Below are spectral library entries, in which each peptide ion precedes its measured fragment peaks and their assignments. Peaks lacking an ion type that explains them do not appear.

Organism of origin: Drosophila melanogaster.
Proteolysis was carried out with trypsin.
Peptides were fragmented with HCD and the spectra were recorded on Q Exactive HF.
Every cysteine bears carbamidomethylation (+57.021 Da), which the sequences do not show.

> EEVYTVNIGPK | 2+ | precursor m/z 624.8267
102.055 = 8 <a(1)>
129.102 = 42 <y(1)-H2O>
130.086 = 15 <y(1)-NH3>
136.076 = 100 <Y immonium>
147.112 = 24 <y(1)>
173.128 = 55 <int(TV-CO)>
200.139 = 24 <int(NI-CO)>
201.123 = 16 <int(TV)>
228.134 = 8 <int(NI)>
231.098 = 34 <a(2)>
241.083 = 28 <b(2)-H2O>
244.164 = 7 <y(2)>
259.093 = 44 <b(2)>
283.176 = 4 <y(3)-H2O>
301.187 = 37 <y(3)>
340.149 = 7 <b(3)-H2O>
358.159 = 5 <b(3)>
414.267 = 8 <y(4)>
528.312 = 22 <y(5)>
616.310 = 5 <prec-NH3++>
627.386 = 34 <y(6)>
728.433 = 65 <y(7)>
891.493 = 55 <y(8)>
990.563 = 23 <y(9)>
Probability correct: 99%

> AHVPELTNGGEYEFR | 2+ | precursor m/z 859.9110
158.093 = 2 <y(1)-NH3>
175.119 = 8 <y(1)>
181.109 = 7 <a(2)>
209.104 = 100 <b(2)>
209.140 = 2 <int(HV-CO)>
227.103 = 4 <int(PE)>
237.136 = 2 <int(HV)>
280.176 = 1 <a(3)>
290.161 = 7 <b(3)-H2O>
308.172 = 57 <b(3)>
322.188 = 7 <y(2)>
340.188 = 2 <int(PEL)>
458.225 = 3 <int(ELTN)>
614.288 = 4 <y(4)>
706.334 = 2 <y(12)++>
857.381 = 4 <y(7)>
971.427 = 3 <y(8)>
1072.467 = 7 <y(9)>
1185.545 = 5 <y(10)>
1314.607 = 3 <y(11)>
1394.637 = 5 <y(12)-NH3>
1411.653 = 87 <y(12)>
1510.719 = 8 <y(13)>
Probability correct: 99%

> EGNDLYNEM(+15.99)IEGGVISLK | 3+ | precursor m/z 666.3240
147.113 = 21 <y(1)>
169.061 = 13 <b(2)-H2O>
173.129 = 4 <int(IS-CO)>
187.070 = 2 <b(2)>
201.124 = 13 <int(IS)>
214.120 = 5 <int(GGV)>
215.139 = 5 <int(IE-CO)>
216.098 = 3 <int(NE-CO)>
226.082 = 3 <int(NE-H2O)>
230.077 = 4 <int(ND)>
242.185 = 2 <y(2)-H2O>
243.134 = 9 <int(IE)>
244.093 = 10 <int(NE)>
259.075 = 13 <int(EM(+15.99)-H2O)>
260.196 = 17 <y(2)>
277.085 = 15 <int(EM(+15.99))>
278.114 = 10 <int(YN)>
283.104 = 37 <b(3)-H2O>
300.155 = 3 <int(IEG)>
343.162 = 9 <int(NDL)>
347.229 = 56 <y(3)>
373.119 = 13 <int(NEM(+15.99)-H2O)>
391.127 = 24 <int(NEM(+15.99))>
398.130 = 81 <b(4)-H2O>
407.157 = 10 <int(YNE)>
416.142 = 6 <b(4)>
460.315 = 34 <y(4)>
511.214 = 17 <b(5)-H2O>
529.227 = 4 <b(5)>
554.194 = 10 <int(YNEM(+15.99))>
559.386 = 5 <y(5)>
616.402 = 13 <y(6)>
673.425 = 100 <y(7)>
675.272 = 4 <b(6)-NH3>
692.291 = 5 <b(6)>
784.447 = 18 <y(8)-H2O>
789.308 = 3 <b(7)-NH3>
802.465 = 87 <y(8)>
806.323 = 3 <b(7)>
915.553 = 38 <y(9)>
917.364 = 4 <b(8)-H2O>
918.353 = 5 <b(8)-NH3>
935.374 = 5 <b(8)>
998.593 = 4 <y(10)-CH4SO>
1062.586 = 5 <y(10)>
1065.388 = 4 <b(9)-NH3>
Probability correct: 99%

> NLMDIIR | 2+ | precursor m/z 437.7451
86.097 = 89 <L/I immonium>
87.056 = 4 <a(1)>
88.040 = 26 <D immonium>
104.053 = 10 <M immonium>
175.119 = 29 <y(1)>
200.139 = 100 <a(2)>
201.124 = 61 <int(DI-CO)>
228.134 = 16 <b(2)>
229.117 = 5 <int(DI)>
271.175 = 4 <y(2)-NH3>
288.202 = 16 <y(2)>
360.161 = 4 <int(LMD)>
401.287 = 26 <y(3)>
516.314 = 41 <y(4)>
647.357 = 48 <y(5)>
Probability correct: 99%

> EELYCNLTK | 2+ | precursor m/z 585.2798
84.045 = 35 <E-H2O immonium>
84.081 = 36 <K-NH3 immonium>
86.097 = 100 <L/I immonium>
87.056 = 6 <N immonium>
102.055 = 21 <a(1)>
129.103 = 29 <y(1)-H2O>
130.087 = 21 <y(1)-NH3>
133.043 = 2 <C(cam) immonium>
136.076 = 80 <Y immonium>
147.113 = 28 <y(1)>
197.129 = 2 <int(LT-H2O)>
200.139 = 3 <int(NL-CO)>
215.139 = 7 <int(LT)>
228.134 = 4 <int(NL)>
230.150 = 3 <y(2)-H2O>
231.097 = 35 <a(2)>
241.082 = 22 <b(2)-H2O>
243.136 = 3 <int(EL)>
248.161 = 16 <y(2)>
249.160 = 10 <int(LY-CO)>
259.093 = 31 <b(2)>
275.081 = 18 <int(CN)>
277.155 = 2 <int(LY)>
324.099 = 4 <int(YC)>
329.182 = 2 <int(NLT)>
354.167 = 12 <b(3)-H2O>
361.245 = 9 <y(3)>
372.179 = 2 <b(3)>
388.167 = 11 <int(CNL)>
399.696 = 7 <y(6)++>
475.290 = 19 <y(4)>
517.234 = 2 <b(4)-H2O>
551.231 = 4 <int(LYCN)>
618.293 = 7 <y(5)-NH3>
635.319 = 62 <y(5)>
798.383 = 54 <y(6)>
911.467 = 24 <y(7)>
Probability correct: 99%

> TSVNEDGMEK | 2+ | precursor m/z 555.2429
84.045 = 22 <E-H2O immonium>
84.081 = 43 <K-NH3 immonium>
87.056 = 6 <N immonium>
102.055 = 13 <E immonium>
104.053 = 6 <M immonium>
129.103 = 100 <y(1)-H2O>
130.086 = 30 <y(1)-NH3>
147.113 = 43 <y(1)>
161.092 = 60 <a(2)>
171.076 = 21 <b(2)-H2O>
189.087 = 60 <b(2)>
258.144 = 10 <y(2)-H2O>
270.144 = 27 <b(3)-H2O>
464.218 = 39 <y(4)>
579.243 = 31 <y(5)>
708.286 = 32 <y(6)>
805.299 = 10 <y(7)-NH3>
822.332 = 86 <y(7)>
921.400 = 40 <y(8)>
Probability correct: 99%